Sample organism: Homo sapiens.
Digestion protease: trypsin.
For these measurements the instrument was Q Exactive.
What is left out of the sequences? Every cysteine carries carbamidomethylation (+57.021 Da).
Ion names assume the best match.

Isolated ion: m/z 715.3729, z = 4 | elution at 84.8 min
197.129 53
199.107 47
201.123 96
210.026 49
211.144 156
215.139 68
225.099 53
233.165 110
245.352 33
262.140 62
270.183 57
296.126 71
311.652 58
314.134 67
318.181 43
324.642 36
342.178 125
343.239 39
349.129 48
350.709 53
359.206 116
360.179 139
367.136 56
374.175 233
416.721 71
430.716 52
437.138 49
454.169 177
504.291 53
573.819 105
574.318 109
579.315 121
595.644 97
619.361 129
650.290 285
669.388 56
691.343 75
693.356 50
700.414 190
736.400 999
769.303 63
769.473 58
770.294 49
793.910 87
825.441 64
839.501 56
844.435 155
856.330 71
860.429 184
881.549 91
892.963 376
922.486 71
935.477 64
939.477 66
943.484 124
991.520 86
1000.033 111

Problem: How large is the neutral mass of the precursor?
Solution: The calculation (m/z − 1.00728) × 4 returns 2857.462 Da.

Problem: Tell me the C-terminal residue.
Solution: Residue: arginine (R).

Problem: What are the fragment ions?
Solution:
y3 +PSR 359.206
y5 +FL 619.361
y9(2+) 573.819
y12(2+) +PID 736.400
y13(2+) +D 793.910
y14(2+) +T 844.435
y15(2+) +P 892.963
y15(3+) 595.644
y16(2+) +T 943.484
y17(2+) +I 1000.033
b3 +DNH 367.136
b4 +S 454.169
b6 +PV 650.290
b7(2+) +P 374.175
b8 +I 860.429
b8(2+) 430.716
y3-NH3 342.178
y17-NH3(2+) 991.520
b3-H2O 349.129
b4-NH3 437.138
PV internal 197.129
TP internal 199.107
PI internal 211.144
IT internal 215.139
HS internal 225.099
PTD-H2O internal 296.126
PTD internal 314.134
y9(2+) 13C 574.318

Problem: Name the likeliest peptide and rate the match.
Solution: DNHSPVPIITPTDPIDREIEFLPSR
Confidence: firm
Could also be: none

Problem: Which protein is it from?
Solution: Acetyl-CoA carboxylase 2 (ACACB, O00763), residues 2016 to 2040.